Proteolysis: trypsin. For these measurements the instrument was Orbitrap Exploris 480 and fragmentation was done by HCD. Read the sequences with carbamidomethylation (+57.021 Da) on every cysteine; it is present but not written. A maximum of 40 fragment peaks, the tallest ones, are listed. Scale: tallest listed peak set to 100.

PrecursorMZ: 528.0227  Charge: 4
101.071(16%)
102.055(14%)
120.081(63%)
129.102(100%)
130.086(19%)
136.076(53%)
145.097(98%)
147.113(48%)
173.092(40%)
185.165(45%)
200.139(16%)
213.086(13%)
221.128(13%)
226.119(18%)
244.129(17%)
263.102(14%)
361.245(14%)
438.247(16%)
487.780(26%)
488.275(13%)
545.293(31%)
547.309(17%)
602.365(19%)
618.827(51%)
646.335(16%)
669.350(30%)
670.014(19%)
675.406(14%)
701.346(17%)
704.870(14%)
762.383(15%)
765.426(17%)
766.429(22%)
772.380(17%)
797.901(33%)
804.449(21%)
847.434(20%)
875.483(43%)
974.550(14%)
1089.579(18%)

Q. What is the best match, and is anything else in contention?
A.
1. TADKVADATFDVAEKADTLK	almost certain, 99%

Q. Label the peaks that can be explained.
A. 102.06: Imm-E, 120.08: Imm-F, 129.10: y1-H2O, 130.09: y1-NH3, 145.10: a2, 147.11: y1, 173.09: b2, 200.14: int. KA, 244.13: int. DK, 263.10: int. FD, 361.25: y3, 438.25: y8(2+), 487.78: y9(2+), 545.29: y10(2+), 547.31: y5, 618.83: y11(2+), 646.34: y18(3+), 669.35: y12(2+), 670.01: y19(3+), 675.41: y6, 701.35: b7, 704.87: y13(2+), 762.38: y14(2+), 772.38: b8, 797.90: y15(2+), 804.45: y7, 847.43: y16(2+), 875.48: y8, 974.55: y9, 1089.58: y10

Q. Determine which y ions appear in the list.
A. y1, y3, y5, y6, y7, y8, y9, y10, y11, y12, y13, y14, y15, y16, y18 and y19.

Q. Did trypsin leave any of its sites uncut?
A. Yes, 2; the enzyme did not cut after K4 and K15.

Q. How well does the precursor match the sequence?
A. Calculated m/z 528.0232 implies an error of -1.0 ppm.

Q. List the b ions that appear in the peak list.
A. b2, b7 and b8.